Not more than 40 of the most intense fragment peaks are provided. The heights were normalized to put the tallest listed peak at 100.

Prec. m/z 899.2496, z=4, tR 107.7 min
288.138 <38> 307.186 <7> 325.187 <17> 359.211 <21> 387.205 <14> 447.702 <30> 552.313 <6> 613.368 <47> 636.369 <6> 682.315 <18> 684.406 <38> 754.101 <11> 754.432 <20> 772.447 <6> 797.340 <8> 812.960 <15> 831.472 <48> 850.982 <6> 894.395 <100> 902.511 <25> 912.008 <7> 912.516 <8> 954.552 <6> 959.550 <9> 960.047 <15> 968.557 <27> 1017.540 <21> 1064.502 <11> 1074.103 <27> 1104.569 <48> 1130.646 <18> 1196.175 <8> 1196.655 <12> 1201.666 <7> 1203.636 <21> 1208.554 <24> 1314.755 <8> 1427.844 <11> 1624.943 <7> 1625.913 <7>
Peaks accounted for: 613.37 y5; 307.19 y5²⁺; 684.41 y6; 831.47 y7; 902.51 y8; 1017.54 y9; 1104.57 y10; 1203.64 y11; 812.96 b14²⁺; 912.01 b16²⁺; 968.56 b17²⁺; 1074.10 b19²⁺; 1130.65 b20²⁺; 754.10 b20³⁺; 1196.18 b21²⁺; 959.55 b17-H2O²⁺; 960.05 b17-NH3²⁺; 325.19 int. LPN; 387.21 int. AFAP; 636.37 int. PTLPNL; 754.43 b20³⁺ M+1; 912.52 b16²⁺ M+1
Proposed peptide: AKLLTPLREAFQQQPTLPNLMVSDAFAPVLER
Certainty: 90%
Also possible: nothing close
Monoisotopic mass: 3592.9440 Da
Error: +7.0 ppm
Share of listed intensity explained: 59%
Bond coverage: 12 of 31
Taxon: Myxococcus xanthus
Precursor neutral mass: 3592.969 Da

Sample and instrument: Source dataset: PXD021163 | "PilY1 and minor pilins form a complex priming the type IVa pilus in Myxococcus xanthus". Biological source: Myxococcus xanthus DK 1622. The sample: strain: DK1622 derivative. The peptides come from proteins digested with trypsin. Run on Q Exactive.